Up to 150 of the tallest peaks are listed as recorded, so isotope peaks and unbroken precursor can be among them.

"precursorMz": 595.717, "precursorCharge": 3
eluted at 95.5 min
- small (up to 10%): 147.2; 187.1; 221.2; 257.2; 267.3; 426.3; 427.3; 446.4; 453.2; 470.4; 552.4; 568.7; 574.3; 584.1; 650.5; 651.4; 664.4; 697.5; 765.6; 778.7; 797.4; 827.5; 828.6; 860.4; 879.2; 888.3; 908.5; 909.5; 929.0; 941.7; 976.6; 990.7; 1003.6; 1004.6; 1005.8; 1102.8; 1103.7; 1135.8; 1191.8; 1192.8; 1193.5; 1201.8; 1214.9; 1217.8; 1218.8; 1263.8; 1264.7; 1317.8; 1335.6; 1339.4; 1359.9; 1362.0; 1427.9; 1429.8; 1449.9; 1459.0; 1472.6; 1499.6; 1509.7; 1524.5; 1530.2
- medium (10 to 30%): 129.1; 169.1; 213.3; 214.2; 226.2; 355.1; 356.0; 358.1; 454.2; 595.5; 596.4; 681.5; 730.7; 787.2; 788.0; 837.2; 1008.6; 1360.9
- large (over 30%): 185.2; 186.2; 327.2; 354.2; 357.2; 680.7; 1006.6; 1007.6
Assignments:
| m/z | ion |
|---|---|
| 147.2 | y1 +K |
| 357.2 | y3 +PI |
| 470.4 | y4 +I |
| 697.5 | y6 +LN |
| 1006.6 | y9 +PIV |
| 1191.8 | y11 +GK |
| 1359.9 | y13 +PA |
| 680.7 | y13++ |
| 454.2 | y13+++ |
| 787.2 | y15++ +NV |
| 213.3 | b2 +IV |
| 327.2 | b3 +N |
| 426.3 | b4 +V |
| 1201.8 | b12 |
| 129.1 | y1-H2O |
| 453.2 | y4-NH3 |
| 185.2 | a2 |
Best candidate: IVNVPAGKPIVLNIPIK 99%
Theoretical neutral mass: 1784.1288 Da
Backbone bonds with an ion: 10 of 16
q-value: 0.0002
Protein match: Titin isoform X1 (ttn.2, A0AC58GHF7)
Residues: 28442-28458
Species: Danio rerio
Order taken from the database: I1-V2, P5-A6, G7-K8, P9-V11, P15-I16

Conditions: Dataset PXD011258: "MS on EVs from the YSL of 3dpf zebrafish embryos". Material from Danio rerio was analysed. Experimental condition: material: extracellular vesicles. The digesting enzyme was trypsin. Fragmentation by HCD; spectra measured on LTQ Orbitrap. Fragment m/z values are accurate only to about 0.5.